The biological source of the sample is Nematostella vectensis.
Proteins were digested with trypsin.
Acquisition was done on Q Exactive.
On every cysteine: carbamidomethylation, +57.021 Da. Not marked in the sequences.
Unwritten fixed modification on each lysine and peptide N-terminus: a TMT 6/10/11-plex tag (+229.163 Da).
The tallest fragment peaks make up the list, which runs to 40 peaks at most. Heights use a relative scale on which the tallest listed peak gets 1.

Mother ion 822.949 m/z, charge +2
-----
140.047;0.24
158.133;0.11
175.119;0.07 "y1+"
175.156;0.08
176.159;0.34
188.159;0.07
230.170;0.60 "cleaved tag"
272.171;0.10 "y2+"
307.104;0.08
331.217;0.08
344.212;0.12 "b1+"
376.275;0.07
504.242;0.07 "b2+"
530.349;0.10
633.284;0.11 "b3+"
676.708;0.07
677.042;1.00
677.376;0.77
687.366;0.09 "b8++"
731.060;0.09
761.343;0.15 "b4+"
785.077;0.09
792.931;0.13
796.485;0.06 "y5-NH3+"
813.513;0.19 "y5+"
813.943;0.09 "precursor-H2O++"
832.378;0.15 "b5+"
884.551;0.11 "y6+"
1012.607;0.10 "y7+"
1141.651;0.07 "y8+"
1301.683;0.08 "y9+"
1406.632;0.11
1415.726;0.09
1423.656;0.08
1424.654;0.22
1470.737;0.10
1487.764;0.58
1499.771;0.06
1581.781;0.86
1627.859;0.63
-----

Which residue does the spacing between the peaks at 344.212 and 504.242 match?
The difference is 160.030, which corresponds to cysteine (C) with carbamidomethylation, residue mass 160.031.

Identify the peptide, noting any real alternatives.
{"NCEQAPSKPR": "almost certain"}